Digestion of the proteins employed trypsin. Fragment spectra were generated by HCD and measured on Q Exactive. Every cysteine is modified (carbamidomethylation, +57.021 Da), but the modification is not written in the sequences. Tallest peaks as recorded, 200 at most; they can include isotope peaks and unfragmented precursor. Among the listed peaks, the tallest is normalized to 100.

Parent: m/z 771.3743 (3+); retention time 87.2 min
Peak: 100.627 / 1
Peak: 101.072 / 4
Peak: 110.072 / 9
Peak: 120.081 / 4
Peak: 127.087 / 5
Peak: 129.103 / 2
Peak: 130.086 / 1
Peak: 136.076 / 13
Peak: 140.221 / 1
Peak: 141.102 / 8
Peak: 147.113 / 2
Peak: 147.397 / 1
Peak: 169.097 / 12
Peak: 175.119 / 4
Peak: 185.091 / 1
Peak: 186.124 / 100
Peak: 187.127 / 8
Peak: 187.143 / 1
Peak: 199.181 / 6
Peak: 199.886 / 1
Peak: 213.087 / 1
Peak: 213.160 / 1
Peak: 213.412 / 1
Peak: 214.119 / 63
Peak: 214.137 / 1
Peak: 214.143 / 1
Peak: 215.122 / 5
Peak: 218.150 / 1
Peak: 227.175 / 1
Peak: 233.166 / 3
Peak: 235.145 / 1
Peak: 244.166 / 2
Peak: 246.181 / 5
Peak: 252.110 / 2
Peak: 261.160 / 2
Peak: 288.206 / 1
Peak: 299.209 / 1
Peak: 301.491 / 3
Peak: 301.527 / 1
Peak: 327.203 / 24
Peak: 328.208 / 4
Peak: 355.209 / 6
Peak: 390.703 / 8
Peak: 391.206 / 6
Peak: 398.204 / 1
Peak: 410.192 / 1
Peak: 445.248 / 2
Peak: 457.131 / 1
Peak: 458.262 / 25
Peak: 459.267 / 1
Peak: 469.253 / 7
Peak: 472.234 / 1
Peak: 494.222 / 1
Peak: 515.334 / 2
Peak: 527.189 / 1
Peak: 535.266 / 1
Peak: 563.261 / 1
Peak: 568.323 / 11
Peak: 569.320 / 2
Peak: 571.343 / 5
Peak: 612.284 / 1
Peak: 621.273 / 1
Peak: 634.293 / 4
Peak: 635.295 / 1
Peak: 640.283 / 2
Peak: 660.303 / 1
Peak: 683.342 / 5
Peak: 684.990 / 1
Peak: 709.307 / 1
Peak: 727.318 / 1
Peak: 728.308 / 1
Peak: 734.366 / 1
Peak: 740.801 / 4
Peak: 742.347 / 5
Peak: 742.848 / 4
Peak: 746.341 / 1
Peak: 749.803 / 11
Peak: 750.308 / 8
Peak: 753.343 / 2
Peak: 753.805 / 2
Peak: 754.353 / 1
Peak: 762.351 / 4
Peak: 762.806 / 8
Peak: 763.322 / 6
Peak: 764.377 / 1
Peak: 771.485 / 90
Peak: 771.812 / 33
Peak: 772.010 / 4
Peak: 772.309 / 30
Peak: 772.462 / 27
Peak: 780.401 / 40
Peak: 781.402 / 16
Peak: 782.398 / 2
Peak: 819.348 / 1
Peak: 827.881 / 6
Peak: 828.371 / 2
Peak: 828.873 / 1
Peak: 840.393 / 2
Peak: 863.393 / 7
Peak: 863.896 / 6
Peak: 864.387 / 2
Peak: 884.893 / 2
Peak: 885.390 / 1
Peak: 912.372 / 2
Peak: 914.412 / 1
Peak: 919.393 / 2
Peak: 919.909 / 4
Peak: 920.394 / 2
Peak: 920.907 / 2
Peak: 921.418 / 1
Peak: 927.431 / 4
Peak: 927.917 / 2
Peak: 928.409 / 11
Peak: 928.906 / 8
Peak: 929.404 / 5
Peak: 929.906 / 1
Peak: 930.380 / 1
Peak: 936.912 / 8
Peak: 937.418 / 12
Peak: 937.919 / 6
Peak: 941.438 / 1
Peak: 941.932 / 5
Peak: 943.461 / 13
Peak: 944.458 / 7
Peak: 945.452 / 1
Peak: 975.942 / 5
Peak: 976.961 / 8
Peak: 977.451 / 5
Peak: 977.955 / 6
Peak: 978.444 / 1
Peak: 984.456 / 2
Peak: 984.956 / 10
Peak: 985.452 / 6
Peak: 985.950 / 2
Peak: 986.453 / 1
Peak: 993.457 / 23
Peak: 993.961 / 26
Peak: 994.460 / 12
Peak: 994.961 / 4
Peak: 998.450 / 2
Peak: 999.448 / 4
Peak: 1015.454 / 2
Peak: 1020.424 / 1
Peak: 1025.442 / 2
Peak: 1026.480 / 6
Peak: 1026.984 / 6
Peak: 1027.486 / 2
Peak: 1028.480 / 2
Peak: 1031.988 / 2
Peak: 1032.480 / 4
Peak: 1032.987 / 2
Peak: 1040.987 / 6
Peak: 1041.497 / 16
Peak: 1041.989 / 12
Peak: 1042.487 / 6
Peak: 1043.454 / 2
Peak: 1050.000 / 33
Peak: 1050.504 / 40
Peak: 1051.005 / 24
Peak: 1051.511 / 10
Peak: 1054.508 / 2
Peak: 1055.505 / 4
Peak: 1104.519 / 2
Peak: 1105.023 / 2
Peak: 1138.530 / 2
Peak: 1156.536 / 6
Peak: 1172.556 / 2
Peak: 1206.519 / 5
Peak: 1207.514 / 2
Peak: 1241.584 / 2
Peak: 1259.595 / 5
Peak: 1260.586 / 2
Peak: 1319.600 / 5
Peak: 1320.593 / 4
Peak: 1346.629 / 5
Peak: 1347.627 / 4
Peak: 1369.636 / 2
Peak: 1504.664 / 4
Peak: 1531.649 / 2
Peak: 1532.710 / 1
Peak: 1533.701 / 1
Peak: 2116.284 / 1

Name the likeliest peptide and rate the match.
NVIIW[Dioxidation]GNHSSTQYPDVNHAK
Est. probability: 90%

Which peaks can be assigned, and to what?
101.072	immonium Q
110.072	immonium H
129.103	y1-H2O
130.086	y1-NH3
136.076	immonium Y
147.113	y1
185.091	internal-PD-CO
186.124	a2
187.127	a2 M+1
199.181	internal-II-CO
213.087	internal-PD
213.160	internal-VI
214.119	b2
215.122	b2 M+1
218.150	y2
227.175	internal-II
252.110	internal-NH
299.209	a3
327.203	b3
328.208	b3 M+1
355.209	y3
390.703	y7^2+
391.206	y7^2+ M+1
469.253	y4
472.234	y8^2+
568.323	y5
612.284	b11-H2O^2+
634.293	internal-PDVNHA
635.295	internal-PDVNHA M+1
683.342	y6
742.347	y13^2+
742.848	y13^2+ M+1
780.401	y7
781.402	y7 M+1
827.881	y15^2+
927.917	y16-H2O^2+
928.409	y16-NH3^2+
928.906	y16-NH3^2+ M+1
929.404	y16-NH3^2+ M+2
929.906	y16-NH3^2+ M+3
936.912	y16^2+
937.418	y16^2+ M+1
937.919	y16^2+ M+2
943.461	y8
944.458	y8 M+1
984.456	y17-H2O^2+
984.956	y17-NH3^2+
985.452	y17-NH3^2+ M+1
985.950	y17-NH3^2+ M+2
986.453	y17-NH3^2+ M+3
993.457	y17^2+
993.961	y17^2+ M+1
994.460	y17^2+ M+2
994.961	y17^2+ M+3
1040.987	y18-H2O^2+
1041.497	y18-NH3^2+
1050.000	y18^2+
1050.504	y18^2+ M+1
1051.005	y18^2+ M+2
1051.511	y18^2+ M+3
1054.508	y9-NH3
1172.556	y10
1241.584	b11
1259.595	y11
1346.629	y12
1347.627	y12 M+1
1369.636	b12
1532.710	b13
1533.701	b13 M+1

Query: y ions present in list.
y1, y2, y3, y4, y5, y6, y7, y8, y10, y11, y12, y13, y15, y16, y17 and y18.

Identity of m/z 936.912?
m/z 936.912 is identified as y16^2+, representing the last 16 residues (WGNHSSTQYPDVNHAK), charge 2+.

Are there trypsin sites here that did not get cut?
Zero.

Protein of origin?
Malate dehydrogenase, cytoplasmic (MDH1, Q5ZME2, Gallus gallus), residues 180 to 199 (shared; other genes: 14).